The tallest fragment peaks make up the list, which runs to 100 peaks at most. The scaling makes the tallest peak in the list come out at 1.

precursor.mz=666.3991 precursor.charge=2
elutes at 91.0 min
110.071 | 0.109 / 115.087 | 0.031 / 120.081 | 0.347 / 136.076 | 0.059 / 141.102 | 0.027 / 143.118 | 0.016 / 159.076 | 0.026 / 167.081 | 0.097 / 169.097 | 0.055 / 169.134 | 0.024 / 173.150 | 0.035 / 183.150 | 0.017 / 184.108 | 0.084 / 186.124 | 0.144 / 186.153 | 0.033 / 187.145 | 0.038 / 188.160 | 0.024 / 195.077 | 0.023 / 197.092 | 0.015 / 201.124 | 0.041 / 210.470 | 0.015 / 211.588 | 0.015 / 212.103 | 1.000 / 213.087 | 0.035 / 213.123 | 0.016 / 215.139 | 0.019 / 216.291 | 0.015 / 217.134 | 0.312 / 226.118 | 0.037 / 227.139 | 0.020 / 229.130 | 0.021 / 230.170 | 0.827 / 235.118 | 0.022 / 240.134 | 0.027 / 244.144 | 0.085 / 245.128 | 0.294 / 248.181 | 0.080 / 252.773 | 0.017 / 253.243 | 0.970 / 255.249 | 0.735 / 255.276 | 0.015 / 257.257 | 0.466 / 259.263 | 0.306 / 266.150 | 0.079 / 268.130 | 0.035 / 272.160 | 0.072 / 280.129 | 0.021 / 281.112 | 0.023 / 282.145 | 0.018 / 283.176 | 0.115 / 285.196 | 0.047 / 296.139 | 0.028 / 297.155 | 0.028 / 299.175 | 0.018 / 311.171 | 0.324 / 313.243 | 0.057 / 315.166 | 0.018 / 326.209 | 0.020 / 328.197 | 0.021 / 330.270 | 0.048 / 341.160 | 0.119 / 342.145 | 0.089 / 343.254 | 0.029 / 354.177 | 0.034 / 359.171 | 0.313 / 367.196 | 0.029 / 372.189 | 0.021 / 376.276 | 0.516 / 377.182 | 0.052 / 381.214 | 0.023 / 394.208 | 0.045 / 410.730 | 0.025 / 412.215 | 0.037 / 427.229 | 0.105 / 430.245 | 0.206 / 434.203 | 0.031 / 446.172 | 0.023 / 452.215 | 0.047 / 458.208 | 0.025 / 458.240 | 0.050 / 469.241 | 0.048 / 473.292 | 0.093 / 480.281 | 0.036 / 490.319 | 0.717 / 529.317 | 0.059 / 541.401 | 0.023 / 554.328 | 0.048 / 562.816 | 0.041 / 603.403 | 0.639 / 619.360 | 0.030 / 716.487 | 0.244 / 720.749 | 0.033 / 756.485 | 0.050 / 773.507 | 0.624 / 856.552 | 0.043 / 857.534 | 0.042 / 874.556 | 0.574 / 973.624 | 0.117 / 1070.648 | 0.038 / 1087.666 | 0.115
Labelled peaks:
immonium F	120.081
internal-TG	159.076
internal-PN-CO	184.108
internal-VT	201.124
internal-PN	212.103
a2	217.134
whole tag	230.170
b2	245.128
internal-TGL	272.160
internal-NVT-H2O	297.155
internal-PNV	311.171
internal-NVT	315.166
b3-H2O	341.160
b3-NH3	342.145
b3	359.171
internal-NVTG	372.189
y1	376.276
a4	430.245
b4	458.240
internal-PNVTG	469.241
y2-NH3	473.292
y2	490.319
y3	603.403
y4	716.487
y5-NH3	756.485
y5	773.507
y6-H2O	856.552
y6-NH3	857.534
y6	874.556
y7	973.624
y8-NH3	1070.648
y8	1087.666
Ranked matches:
- FPNVTGLLNK[+229.1629]: very strong, 99%
Modified residues: a TMT 6/10/11-plex tag on K10
Elemental formula: C59[13C]4H103N14[15N]O16
Measured neutral mass: 1330.784 Da
Order not shown by the fragments: F1-P2

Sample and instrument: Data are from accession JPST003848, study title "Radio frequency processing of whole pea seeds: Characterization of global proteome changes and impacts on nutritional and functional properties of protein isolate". Sampled organism(s): Lathyrus oleraceus subsp. oleraceus. The sample: material: seed protein isolate. Digested with trypsin. The mass spectrometer was Q Exactive.